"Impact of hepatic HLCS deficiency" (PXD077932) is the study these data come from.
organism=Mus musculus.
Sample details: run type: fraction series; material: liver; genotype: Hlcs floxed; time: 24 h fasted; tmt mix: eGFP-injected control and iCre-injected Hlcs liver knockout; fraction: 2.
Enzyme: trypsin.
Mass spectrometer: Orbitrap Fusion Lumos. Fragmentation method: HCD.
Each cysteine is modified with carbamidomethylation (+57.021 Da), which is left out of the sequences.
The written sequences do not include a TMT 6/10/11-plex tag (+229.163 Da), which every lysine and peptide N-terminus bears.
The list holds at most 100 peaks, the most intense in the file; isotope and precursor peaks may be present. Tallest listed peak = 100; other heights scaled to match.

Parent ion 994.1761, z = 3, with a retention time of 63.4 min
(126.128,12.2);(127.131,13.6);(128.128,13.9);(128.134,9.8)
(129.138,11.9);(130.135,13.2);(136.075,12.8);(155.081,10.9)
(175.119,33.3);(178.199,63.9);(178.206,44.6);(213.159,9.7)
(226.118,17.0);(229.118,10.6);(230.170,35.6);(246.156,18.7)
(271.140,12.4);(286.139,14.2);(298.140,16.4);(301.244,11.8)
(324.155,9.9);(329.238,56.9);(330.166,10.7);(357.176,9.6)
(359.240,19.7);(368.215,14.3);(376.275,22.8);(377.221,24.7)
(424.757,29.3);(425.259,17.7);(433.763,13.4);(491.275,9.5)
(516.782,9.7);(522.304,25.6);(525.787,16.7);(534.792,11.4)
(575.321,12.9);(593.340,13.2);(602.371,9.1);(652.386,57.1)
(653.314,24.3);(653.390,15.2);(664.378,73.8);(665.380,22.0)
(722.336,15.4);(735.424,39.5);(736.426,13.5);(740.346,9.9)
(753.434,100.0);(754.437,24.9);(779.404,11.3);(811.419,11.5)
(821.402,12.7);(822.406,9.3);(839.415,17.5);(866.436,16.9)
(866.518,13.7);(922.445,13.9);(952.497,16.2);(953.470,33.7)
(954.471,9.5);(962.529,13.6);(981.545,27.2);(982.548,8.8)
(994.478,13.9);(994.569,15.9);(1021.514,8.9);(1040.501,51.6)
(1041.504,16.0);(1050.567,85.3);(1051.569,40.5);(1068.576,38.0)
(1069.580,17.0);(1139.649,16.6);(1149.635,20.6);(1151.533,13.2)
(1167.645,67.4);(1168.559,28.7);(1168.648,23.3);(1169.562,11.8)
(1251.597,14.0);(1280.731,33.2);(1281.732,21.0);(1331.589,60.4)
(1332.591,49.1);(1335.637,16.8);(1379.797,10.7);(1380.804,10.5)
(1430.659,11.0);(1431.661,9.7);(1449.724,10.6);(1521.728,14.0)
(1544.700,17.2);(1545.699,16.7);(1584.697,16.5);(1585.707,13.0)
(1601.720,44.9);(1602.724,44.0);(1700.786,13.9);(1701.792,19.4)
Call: VPPETIDSVIVGNVM[+31.9898]QSSSDAAYLAR
Reliability: 0.90
Modified residues: dioxidation on M15 | Matched intensity: 74% | Backbone bonds with an ion: 23 of 25 | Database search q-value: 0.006 | From protein: 3-ketoacyl-CoA thiolase, mitochondrial (Acaa2, Q8BWT1) | Location: 46-71 | Protein's organism: Mus musculus | Measured neutral mass: 2979.506 Da
Assigned peaks: 126.128 [tag reporter], 127.131 [tag reporter], 128.128 [tag reporter], 128.134 [tag reporter], 129.138 [tag reporter], 130.135 [tag reporter], 136.075 [immonium Y], 175.119 [y_1+], 213.159 [int. VI], 229.118 [int. ID], 230.170 [tag ion], 246.156 [y_2+], 271.140 [int. VGN], 301.244 [a_1+], 324.155 [int. PPE], 329.238 [b_1+], 330.166 [int. TID], 359.240 [y_3+], 522.304 [y_4+], 593.340 [y_5+], 652.386 [b_4+], 653.314 [int. PPETID], 653.390 [b_4+ isotope], 664.378 [y_6+], 665.380 [y_6+ isotope], 735.424 [b_5-H2O+], 736.426 [b_5-H2O+ isotope], 753.434 [b_5+], 754.437 [b_5+ isotope], 779.404 [y_7+], 866.436 [y_8+], 866.518 [b_6+], 953.470 [y_9+], 954.471 [y_9+ isotope], 981.545 [b_7+], 982.548 [b_7+ isotope], 1040.501 [y_10+], 1041.504 [y_10+ isotope], 1050.567 [b_8-H2O+], 1051.569 [b_8-H2O+ isotope], 1068.576 [b_8+], 1069.580 [b_8+ isotope], 1139.649 [a_9+], 1149.635 [b_9-H2O+], 1151.533 [y_11-NH3+], 1167.645 [b_9+], 1168.559 [y_11+], 1168.648 [b_9+ isotope], 1169.562 [y_11+ isotope], 1280.731 [b_10+], 1281.732 [b_10+ isotope], 1331.589 [y_12+], 1332.591 [y_12+ isotope], 1379.797 [b_11+], 1380.804 [b_11+ isotope], 1430.659 [y_13+], 1431.661 [y_13+ isotope], 1544.700 [y_14+], 1545.699 [y_14+ isotope], 1584.697 [y_15-NH3+], 1585.707 [y_15-NH3+ isotope], 1601.720 [y_15+], 1602.724 [y_15+ isotope], 1700.786 [y_16+], 1701.792 [y_16+ isotope]